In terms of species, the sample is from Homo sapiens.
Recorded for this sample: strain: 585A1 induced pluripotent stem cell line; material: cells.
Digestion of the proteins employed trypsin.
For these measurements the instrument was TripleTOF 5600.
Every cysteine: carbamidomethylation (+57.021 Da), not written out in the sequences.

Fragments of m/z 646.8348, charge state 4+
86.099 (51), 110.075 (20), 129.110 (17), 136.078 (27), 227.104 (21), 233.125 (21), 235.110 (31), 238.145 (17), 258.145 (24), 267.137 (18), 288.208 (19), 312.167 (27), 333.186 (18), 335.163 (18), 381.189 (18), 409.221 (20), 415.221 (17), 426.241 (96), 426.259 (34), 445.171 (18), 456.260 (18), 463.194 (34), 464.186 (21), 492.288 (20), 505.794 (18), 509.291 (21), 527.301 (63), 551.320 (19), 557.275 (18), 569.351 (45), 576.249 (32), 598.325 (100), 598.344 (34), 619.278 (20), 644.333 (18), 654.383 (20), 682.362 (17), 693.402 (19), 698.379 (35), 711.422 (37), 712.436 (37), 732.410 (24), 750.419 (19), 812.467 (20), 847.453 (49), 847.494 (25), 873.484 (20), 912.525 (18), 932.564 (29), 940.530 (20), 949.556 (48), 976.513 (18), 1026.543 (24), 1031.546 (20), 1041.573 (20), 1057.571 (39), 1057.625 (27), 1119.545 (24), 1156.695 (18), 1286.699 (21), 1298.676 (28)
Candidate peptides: {"KQQAIELTQEEPYSDIIATPGPR": "good, 90%"}
Mods: none; Monoisotopic mass: 2583.3180 Da; Matched intensity: 40%; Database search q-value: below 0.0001; Protein: Double-strand-break repair protein rad21 homolog (RAD21, O60216); Residues: 605-627; Precursor neutral mass: 2583.310 Da
Peak identities: y4 426.241, y5 +T 527.301, y6 +A 598.325, y7 +I 711.422, y10 +SDI 1026.543, y12 +PY 1286.699, b4 456.260, b5 +I 569.351, b6 +E 698.379, b8 +LT 912.525, b11 +QEE 1298.676, y3-NH3 312.167, y4-NH3 409.221, y5-H2O 509.291, y7-H2O 693.402, b5-H2O 551.320, L/I immonium 86.099, Y immonium 136.078